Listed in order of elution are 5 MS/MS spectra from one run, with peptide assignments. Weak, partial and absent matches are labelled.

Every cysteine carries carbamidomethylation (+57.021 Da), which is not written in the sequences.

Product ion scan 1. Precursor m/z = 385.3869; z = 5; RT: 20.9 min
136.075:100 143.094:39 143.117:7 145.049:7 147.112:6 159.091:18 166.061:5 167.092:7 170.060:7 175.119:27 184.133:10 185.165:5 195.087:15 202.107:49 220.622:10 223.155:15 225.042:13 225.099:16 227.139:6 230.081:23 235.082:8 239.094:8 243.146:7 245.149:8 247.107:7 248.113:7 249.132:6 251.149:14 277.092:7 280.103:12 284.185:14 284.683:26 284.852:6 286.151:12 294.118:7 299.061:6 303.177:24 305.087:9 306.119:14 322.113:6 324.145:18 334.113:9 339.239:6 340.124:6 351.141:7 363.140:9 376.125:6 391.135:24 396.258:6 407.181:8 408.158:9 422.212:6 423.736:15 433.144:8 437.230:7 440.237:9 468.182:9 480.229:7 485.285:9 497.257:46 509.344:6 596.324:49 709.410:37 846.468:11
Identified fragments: 175.119 y1, 303.177 y2, 440.237 y3, 220.622 y3++, 497.257 y4, 249.132 y4++, 596.324 y5, 709.410 y6, 846.468 y7, 423.736 y7++, 340.124 b3, 468.182 b5, 286.151 y2-NH3, 480.229 y4-NH3, 322.113 b3-H2O, 167.092 internal GH-CO, 195.087 internal GH, 223.155 internal HL-CO, 225.099 internal SH, 251.149 internal HL, 324.145 internal WH, 422.212 internal VGHQ, 437.230 internal WHL, 136.075 imm. Y, 159.091 imm. W
Hits:
* DSHAGLYM(ox)WHLVGHQR: confident, 99%
Modifications: oxidation on M8; Precursor error: -1.3 ppm; Bond coverage: 9 of 15

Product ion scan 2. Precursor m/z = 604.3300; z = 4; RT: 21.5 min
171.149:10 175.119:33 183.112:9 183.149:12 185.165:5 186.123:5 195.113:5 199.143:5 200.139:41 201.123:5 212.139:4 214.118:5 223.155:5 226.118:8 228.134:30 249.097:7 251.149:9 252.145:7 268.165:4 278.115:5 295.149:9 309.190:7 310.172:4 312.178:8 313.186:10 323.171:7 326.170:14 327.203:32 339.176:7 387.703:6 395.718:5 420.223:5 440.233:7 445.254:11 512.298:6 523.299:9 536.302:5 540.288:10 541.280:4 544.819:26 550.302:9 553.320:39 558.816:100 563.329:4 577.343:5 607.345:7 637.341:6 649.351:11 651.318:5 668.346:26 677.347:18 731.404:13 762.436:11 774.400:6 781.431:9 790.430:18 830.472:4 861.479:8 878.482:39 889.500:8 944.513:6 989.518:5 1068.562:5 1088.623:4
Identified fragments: 175.119 y1, 312.178 y2, 440.233 y3, 553.320 y4, 668.346 y5, 781.431 y6, 878.482 y7, 649.351 y11++, 228.134 b2, 327.203 b3, 577.343 b5, 523.299 b10++, 558.816 b11++, 607.345 b12++, 295.149 y2-NH3, 651.318 y5-NH3, 989.518 y8-NH3, 309.190 b3-H2O, 310.172 b3-NH3, 550.302 b11-NH3++, 200.139 a2, 195.113 internal PP, 223.155 internal LH-CO, 226.118 internal PQ, 251.149 internal LH, 323.171 internal PPQ, 326.170 internal PLD, 420.223 internal PPPQ
Hits:
* NLVLHSARPGAPPPQPLDLQHR as its M+1 isotope: tentative, 55%
* NLVLHSARPGAPPPQ(deam)PLDLQHR: doubtful, 35%

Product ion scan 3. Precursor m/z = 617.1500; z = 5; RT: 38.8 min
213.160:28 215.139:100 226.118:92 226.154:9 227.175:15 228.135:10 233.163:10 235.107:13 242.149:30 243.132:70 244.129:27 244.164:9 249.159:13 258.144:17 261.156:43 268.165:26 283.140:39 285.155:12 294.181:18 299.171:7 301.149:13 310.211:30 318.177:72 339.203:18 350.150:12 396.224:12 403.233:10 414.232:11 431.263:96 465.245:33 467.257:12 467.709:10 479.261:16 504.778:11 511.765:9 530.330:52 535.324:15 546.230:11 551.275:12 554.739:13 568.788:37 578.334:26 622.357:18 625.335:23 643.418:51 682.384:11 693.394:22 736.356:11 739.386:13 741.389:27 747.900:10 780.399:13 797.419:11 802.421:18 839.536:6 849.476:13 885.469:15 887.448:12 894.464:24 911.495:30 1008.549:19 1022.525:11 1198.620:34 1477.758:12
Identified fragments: 261.156 y2, 318.177 y3, 431.263 y4, 530.330 y5, 643.418 y6, 839.536 y8, 243.132 b2, 885.469 b8, 1022.525 b9, 511.765 b9++, 568.788 b10++, 625.335 b11++, 1477.758 b13, 739.386 b13++, 244.129 y2-NH3, 301.149 y3-NH3, 414.232 y4-NH3, 215.139 a2, 213.160 internal VL, 226.118 internal PQ, 226.154 internal KP, 227.175 internal LL, 228.135 internal NL, 242.149 internal QL, 268.165 internal GIP, 285.155 internal LGN, 310.211 internal IPV, 339.203 internal PQL
Hits:
* IEASKNELHNLLDKPQLQ(deam)GIPVLVLGNK: tentative, 45%
* IEASKNELHNLLDKPQ(deam)LQGIPVLVLGNK: doubtful, 35%
* IEASKNELHNLLDKPQLQGIPVLVLGNK as its M+1 isotope: doubtful, 5%

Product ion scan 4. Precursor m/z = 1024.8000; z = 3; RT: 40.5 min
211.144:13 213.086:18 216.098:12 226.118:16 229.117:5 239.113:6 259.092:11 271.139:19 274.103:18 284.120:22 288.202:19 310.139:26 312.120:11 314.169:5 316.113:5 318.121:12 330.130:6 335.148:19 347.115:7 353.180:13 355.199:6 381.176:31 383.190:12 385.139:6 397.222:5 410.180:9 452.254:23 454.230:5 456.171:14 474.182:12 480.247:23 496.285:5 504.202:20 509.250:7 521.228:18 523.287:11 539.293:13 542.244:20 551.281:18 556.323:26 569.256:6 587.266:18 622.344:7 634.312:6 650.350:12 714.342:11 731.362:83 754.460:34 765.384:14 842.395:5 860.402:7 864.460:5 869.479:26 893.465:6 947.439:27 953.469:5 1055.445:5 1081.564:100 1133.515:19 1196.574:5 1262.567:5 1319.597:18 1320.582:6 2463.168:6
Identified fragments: 335.148 y2, 521.228 y3, 634.312 y4, 731.362 y5, 860.402 y6, 947.439 y7, 1133.515 y8, 1262.567 y9, 271.139 b3, 318.121 y2-NH3, 504.202 y3-NH3, 714.342 y5-NH3, 842.395 y6-H2O, 274.103 internal GN(deam)T, 397.222 internal PLW
Hits:
* GNVLGN(deam)THVVESQSGSWGEWSEPLWCR: tentative, 50%
* GNVLGNTHVVESQ(deam)SGSWGEWSEPLWCR: doubtful, 35%
* none of these: doubtful, 15%

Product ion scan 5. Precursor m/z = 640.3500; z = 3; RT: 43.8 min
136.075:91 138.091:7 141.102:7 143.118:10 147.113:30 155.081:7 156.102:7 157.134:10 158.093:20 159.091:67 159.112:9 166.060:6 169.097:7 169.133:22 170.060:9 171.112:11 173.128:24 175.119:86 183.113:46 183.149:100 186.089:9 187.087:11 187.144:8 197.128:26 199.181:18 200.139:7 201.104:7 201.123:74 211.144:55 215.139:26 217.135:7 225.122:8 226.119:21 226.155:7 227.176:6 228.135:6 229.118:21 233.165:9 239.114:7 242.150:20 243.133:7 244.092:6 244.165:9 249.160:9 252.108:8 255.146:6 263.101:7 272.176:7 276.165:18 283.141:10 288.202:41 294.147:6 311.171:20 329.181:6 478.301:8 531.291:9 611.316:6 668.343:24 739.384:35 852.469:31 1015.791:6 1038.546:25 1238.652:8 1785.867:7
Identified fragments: 175.119 y1, 288.202 y2, 531.291 y4, 668.343 y5, 739.384 y6, 852.469 y7, 1038.546 y8, 1238.652 y10, 229.118 b2, 158.093 y1-NH3, 611.316 y10-NH3++, 201.123 a2, 159.091 imm. W
Hits:
* EVPLLQ(deam)SLWLAHNEIR: fairly confident, 95%
Modifications: deamidation on Q6; Precursor error: -1.6 ppm; Bond coverage: 9 of 15

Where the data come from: Species of origin: Homo sapiens. Experimental condition: material: urinary exosomes. enzyme=trypsin. Acquired with HCD fragmentation.